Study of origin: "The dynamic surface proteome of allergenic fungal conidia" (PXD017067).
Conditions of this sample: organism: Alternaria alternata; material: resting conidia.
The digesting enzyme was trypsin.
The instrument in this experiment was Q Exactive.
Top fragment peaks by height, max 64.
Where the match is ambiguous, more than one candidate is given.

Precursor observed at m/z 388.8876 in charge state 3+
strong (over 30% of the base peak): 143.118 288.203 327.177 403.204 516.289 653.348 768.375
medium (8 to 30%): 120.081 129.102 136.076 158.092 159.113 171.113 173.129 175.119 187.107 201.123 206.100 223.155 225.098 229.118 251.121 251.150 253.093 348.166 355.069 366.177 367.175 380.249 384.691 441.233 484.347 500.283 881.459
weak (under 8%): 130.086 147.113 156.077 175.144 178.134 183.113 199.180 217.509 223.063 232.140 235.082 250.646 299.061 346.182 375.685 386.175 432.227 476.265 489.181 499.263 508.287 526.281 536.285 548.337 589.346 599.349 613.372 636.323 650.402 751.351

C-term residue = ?
R, arginine.

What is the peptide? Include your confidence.
IGILDHLGNGR [99%]

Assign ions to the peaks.
- a2, 143.118
- y1-NH3, 158.092
- b2, 171.113
- y1, 175.119
- int(LD-CO), 201.123
- int(HL-CO), 223.155
- int(DH-CO), 225.098
- int(LD), 229.118
- y2, 232.140
- int(HL), 251.150
- int(DH), 253.093
- y6++, 327.177
- y3, 346.182
- int(LDH), 366.177
- y7-H2O++, 375.685
- y7++, 384.691
- y4-NH3, 386.175
- y4, 403.204
- y8-H2O++, 432.227
- y8++, 441.233
- y5-NH3, 499.263
- y5, 516.289
- y10++, 526.281
- y6-NH3, 636.323
- y6, 653.348
- y7-NH3, 751.351
- y7, 768.375
- y8, 881.459

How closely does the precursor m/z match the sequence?
Calculation gives m/z 388.8876, hence an error of -0.1 ppm.

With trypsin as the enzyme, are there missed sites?
No missed sites.